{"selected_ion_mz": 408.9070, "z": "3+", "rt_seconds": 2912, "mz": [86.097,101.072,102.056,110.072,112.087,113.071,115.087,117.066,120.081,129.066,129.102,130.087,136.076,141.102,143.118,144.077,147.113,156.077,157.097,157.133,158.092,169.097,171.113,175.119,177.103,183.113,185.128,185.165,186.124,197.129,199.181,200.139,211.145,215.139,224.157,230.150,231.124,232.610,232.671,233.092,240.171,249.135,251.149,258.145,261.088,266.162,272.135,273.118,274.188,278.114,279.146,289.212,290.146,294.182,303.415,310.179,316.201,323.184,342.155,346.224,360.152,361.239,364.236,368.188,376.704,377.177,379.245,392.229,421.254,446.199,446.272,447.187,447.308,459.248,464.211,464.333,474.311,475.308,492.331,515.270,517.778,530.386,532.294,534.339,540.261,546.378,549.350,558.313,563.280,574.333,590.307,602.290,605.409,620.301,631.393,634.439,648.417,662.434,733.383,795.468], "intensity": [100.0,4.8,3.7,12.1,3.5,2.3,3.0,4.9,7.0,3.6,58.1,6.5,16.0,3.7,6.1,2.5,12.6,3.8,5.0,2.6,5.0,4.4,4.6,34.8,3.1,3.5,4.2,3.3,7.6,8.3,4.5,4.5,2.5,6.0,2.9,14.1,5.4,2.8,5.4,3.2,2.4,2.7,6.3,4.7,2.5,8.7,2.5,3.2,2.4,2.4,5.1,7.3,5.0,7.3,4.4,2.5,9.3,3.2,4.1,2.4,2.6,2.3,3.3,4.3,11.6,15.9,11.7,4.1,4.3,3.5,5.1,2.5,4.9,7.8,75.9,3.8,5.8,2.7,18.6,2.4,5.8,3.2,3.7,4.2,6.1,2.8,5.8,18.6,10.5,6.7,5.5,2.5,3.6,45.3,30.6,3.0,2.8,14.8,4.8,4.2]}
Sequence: KHLLIGVSSDR - 0.99
Molecular formula: C53H93N17O16 | Intensity explained: 57% | Cleavages seen: 9 of 10 | Source protein: ATP synthase F(1) complex subunit gamma, mitochondrial (ATP5F1C, P36542) | Residues: 90-100 | Species: Homo sapiens | Observed mass: 1223.699 Da | Order not fixed by the main ion series: K1-H2
Peak assignments:
* 175.119 = y1
* 290.146 = y2
* 377.177 = y3
* 464.211 = y4
* 232.610 = y4²⁺
* 563.280 = y5
* 620.301 = y6
* 733.383 = y7
* 266.162 = b2
* 379.245 = b3
* 492.331 = b4
* 605.409 = b5
* 662.434 = b6
* 158.092 = y1-NH3
* 272.135 = y2-H2O
* 273.118 = y2-NH3
* 360.152 = y3-NH3
* 446.199 = y4-H2O
* 447.187 = y4-NH3
* 602.290 = y6-H2O
* 249.135 = b2-NH3
* 361.239 = b3-H2O
* 475.308 = b4-NH3
* 464.333 = a4
* 634.439 = a6
* 129.102 = internal-GV-CO
* 143.118 = internal-IG-CO
* 157.097 = internal-GV
* 171.113 = internal-IG
* 251.149 = internal-HL
* 364.236 = internal-HLL
* 86.097 = L/I immonium
* 110.072 = H immonium
* 112.087 = R-NH3 immonium

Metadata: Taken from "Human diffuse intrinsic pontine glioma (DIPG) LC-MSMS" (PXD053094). Sample from Homo sapiens. The enzyme used for digestion was trypsin. Mass spectrometer: Q Exactive HF. Fragmentation method: HCD.